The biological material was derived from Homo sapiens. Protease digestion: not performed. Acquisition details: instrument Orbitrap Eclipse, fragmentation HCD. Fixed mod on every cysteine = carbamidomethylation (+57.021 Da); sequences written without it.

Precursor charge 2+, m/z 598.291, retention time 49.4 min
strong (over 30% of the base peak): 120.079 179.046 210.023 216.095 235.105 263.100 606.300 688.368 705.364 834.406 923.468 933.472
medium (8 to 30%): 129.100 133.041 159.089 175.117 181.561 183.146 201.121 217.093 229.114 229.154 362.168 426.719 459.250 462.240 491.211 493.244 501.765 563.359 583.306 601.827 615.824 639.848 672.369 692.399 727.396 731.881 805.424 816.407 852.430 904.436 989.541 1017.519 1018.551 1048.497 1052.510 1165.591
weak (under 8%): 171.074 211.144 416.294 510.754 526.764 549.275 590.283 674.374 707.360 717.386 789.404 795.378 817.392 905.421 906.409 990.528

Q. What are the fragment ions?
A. y1 (179.046), y4 (549.275), y5 (606.300), y6 (705.364), y7 (834.406), y8 (933.472), y9 (1048.497), b2 (263.100), b3 (362.168), b4 (491.211), b5 (590.283), b8 (904.436), b9 (1017.519), a2 (235.105), int VE-28 (201.121), int VE (229.114), Imm-F (120.079), Imm-C(cam) (133.041)

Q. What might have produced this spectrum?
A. FDVEVGRTIC (99%)